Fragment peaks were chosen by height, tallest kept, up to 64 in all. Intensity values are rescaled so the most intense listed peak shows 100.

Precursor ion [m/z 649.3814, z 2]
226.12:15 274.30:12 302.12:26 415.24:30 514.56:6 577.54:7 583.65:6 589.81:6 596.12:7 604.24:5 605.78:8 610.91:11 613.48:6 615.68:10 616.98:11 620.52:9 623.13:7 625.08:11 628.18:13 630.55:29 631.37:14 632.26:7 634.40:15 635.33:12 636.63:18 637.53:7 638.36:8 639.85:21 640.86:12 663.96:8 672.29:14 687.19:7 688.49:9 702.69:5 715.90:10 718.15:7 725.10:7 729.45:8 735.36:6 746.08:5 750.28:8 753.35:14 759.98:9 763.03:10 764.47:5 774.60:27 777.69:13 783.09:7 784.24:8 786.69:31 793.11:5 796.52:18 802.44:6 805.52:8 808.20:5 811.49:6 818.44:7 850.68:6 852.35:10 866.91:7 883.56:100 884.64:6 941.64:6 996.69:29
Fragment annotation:
786.69: y7
883.56: y8 +P
996.69: y9 +I
302.12: b2 +[+57.0215]-IM
415.24: b3 +I
753.35: b6 +PLK
941.64: b8 +TS
735.36: b6-18
274.30: a2
884.64: y8+i
Top hit: [+57.0215]-IMIPLKTSPLQ - 0.50; alternatively IM[+57.0215]IPLKTSPLQ - 0.20
Too few site-determining ions to place the modification firmly.
Neutral mass: 1296.748 Da

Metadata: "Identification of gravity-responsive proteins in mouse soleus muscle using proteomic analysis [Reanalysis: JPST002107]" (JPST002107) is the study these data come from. The sample under study is from Mus musculus. Protease for the digest: trypsin. Measurements were performed with LTQ Orbitrap Elite as the instrument. Fragments were measured at unit resolution, so match them within 0.5 m/z.